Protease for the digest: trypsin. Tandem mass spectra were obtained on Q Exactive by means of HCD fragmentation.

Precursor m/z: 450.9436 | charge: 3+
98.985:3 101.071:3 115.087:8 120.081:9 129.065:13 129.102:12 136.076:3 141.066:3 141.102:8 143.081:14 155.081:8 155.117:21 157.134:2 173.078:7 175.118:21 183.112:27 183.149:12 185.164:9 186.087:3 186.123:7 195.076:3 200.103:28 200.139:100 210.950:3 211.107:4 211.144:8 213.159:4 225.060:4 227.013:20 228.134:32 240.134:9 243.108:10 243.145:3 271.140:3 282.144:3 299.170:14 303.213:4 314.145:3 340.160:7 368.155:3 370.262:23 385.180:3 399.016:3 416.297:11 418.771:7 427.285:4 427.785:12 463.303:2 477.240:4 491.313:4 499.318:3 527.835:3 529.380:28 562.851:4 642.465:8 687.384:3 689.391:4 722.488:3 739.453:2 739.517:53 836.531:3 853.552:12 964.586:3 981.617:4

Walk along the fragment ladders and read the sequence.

Neutral precursor mass: 1349.809 Da, from m/z 450.9436 at charge 3+.

y series, read from the C-terminus, beginning at water plus a proton (19.018):
y1 175.118: +156.100 = R
y2 303.213: +128.095 = K
y3 416.297: +113.084 = L/I
y4 529.380: +113.083 = L/I
y5 642.465: +113.085 = L/I
y6 739.517: +97.052 = P
y7 853.552: +114.035 = N
y ion 981.617: +128.065 = perhaps Q, or A + G (order unknown)
Delta mass, final y ion to intact peptide (MH+): 369.20 = a stretch of undetermined residues

b series, reading in from the N-terminus, initial value a proton (1.007):
b2 228.134: +227.127 = perhaps A + R, or L/I + N, or Q + V (order unknown)
b3 299.170: +71.036 = A

The complement of y 981.617 lies 71.04 from b 299.170: A

Partial sequence: {227.127}AA{128.065}NPLLLKR. Read L as L or I.

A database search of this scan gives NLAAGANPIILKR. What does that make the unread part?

- NL: calculated 227.127, observed 227.127
- GA: calculated 128.059, observed 128.065
Its calculated mass is 1349.814 Da, and the precursor gives 1349.809.

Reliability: confident, 99%
Identified fragments:
* 200.139 = a2
* 739.517 = y6
* 228.134 = b2
* 529.380 = y4
* 200.103 = int. AAG
* 370.262 = y6^2
* 175.118 = y1
* 143.081 = int. AA
* 299.170 = b3
* 129.065 = int. AG
* 183.149 = int. PI-CO
* 853.552 = y7
* 416.297 = y3
* 243.108 = int. GAN
* 211.144 = int. PI
* 115.087 = int. AA-CO
* 642.465 = y5
* 340.160 = int. GANP
* 418.771 = y7-NH3^2
* 427.285 = y7^2
* 211.107 = b2-NH3
* 981.617 = y9
* 303.213 = y2
* 491.313 = y9^2
* 314.145 = int. AGAN
* 722.488 = y6-NH3
* 964.586 = y9-NH3
* 282.144 = b3-NH3
* 186.087 = int. AN
* 836.531 = y7-NH3
* 271.140 = int. AAGA
* 101.071 = int. AG-CO